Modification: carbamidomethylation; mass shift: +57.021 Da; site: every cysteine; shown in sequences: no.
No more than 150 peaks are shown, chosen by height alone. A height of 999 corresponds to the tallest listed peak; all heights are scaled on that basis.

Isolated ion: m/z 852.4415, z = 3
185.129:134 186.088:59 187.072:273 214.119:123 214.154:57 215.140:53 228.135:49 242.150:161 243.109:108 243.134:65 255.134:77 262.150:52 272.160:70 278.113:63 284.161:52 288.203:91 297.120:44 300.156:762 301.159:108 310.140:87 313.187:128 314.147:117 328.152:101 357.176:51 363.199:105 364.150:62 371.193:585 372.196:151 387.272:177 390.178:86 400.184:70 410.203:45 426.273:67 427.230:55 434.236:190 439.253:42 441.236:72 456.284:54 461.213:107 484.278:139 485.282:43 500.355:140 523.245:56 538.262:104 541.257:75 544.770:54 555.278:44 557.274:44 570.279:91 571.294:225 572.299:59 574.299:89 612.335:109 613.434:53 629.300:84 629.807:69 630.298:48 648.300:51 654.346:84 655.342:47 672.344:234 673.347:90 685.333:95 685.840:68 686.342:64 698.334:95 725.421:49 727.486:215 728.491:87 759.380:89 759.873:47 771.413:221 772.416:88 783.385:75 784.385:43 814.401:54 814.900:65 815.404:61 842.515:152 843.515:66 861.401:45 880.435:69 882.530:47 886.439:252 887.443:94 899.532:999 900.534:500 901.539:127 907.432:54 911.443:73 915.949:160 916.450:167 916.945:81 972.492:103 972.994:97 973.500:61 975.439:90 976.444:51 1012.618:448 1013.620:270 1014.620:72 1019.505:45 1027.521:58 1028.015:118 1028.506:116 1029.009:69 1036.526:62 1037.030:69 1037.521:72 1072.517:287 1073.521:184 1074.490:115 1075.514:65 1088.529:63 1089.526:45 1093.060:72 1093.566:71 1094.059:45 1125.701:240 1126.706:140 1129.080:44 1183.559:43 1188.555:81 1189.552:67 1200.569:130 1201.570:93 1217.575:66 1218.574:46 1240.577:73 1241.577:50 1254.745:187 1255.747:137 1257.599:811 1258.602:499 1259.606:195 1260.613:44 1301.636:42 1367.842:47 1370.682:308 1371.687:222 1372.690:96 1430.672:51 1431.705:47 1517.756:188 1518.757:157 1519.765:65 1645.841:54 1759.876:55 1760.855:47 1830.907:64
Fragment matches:
* 262.15 = y2
* 363.20 = y3
* 434.24 = y4
* 571.29 = y5
* 672.34 = y6
* 771.41 = y7
* 886.44 = y8
* 1072.52 = y9
* 1200.57 = y10
* 1257.60 = y11
* 629.30 = y11^2
* 1370.68 = y12
* 1517.76 = y13
* 759.38 = y13^2
* 880.44 = y15^2
* 915.95 = y16^2
* 972.49 = y17^2
* 1036.53 = y18^2
* 1093.06 = y19^2
* 187.07 = b2
* 300.16 = b3
* 371.19 = b4
* 484.28 = b5
* 612.34 = b6
* 725.42 = b7
* 1183.56 = y10-NH3
* 1240.58 = y11-NH3
* 814.40 = y14-H2O^2
* 814.90 = y14-NH3^2
* 907.43 = y16-NH3^2
* 1027.52 = y18-H2O^2
* 1028.02 = y18-NH3^2
* 272.16 = a3
* 456.28 = a5
* 185.13 = internal AL
* 186.09 = internal AN
* 214.15 = internal LQ-CO
* 242.15 = internal LQ
* 243.11 = internal NQ
* 313.19 = internal ALQ
* 314.15 = internal ANQ
* 390.18 = internal NQF
* 426.27 = internal LALQ
* 427.23 = internal QIAN
* 461.21 = internal ANQF
* 301.16 = b3 M+1
* 372.20 = b4 M+1
* 485.28 = b5 M+1
* 572.30 = y5 M+1
* 629.81 = y11^2 M+1
* 673.35 = y6 M+1
* 772.42 = y7 M+1
* 815.40 = y14-NH3^2 M+1
* 887.44 = y8 M+1
* 916.45 = y16^2 M+1
* 916.95 = y16^2 M+2
* 972.99 = y17^2 M+1
* 973.50 = y17^2 M+2
* 1037.03 = y18^2 M+1
* 1073.52 = y9 M+1
* 1093.57 = y19^2 M+1
* 1094.06 = y19^2 M+2
* 1201.57 = y10 M+1
* 1241.58 = y11-NH3 M+1
* 1258.60 = y11 M+1
* 1259.61 = y11 M+2
* 1260.61 = y11 M+3
* 1371.69 = y12 M+1
* 1372.69 = y12 M+2
* 1518.76 = y13 M+1
* 1519.77 = y13 M+2
Putative IDs:
1) DALALQIANQFIGQWDVTHATSR	0.99
Explained intensity: 56%
Bond coverage: 19 of 22
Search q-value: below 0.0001
Precursor neutral mass: 2554.303 Da
Apparently also in the isolation window: VNPTELEQYNIEILGDNLIVIR/3 at m/z 852.46, with b2 214.12, y2 288.20, y3 387.27, y4 500.36, b6 654.35, y6 727.49, b7 783.39, y7 842.52, y8 899.53, b8 911.44, y9 1012.62, y10 1125.70, b10 1188.56, y11 1254.75, b11 1301.64

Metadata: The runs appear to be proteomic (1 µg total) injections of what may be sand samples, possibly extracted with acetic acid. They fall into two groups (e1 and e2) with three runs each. enzyme=trypsin. Fragmentation = HCD.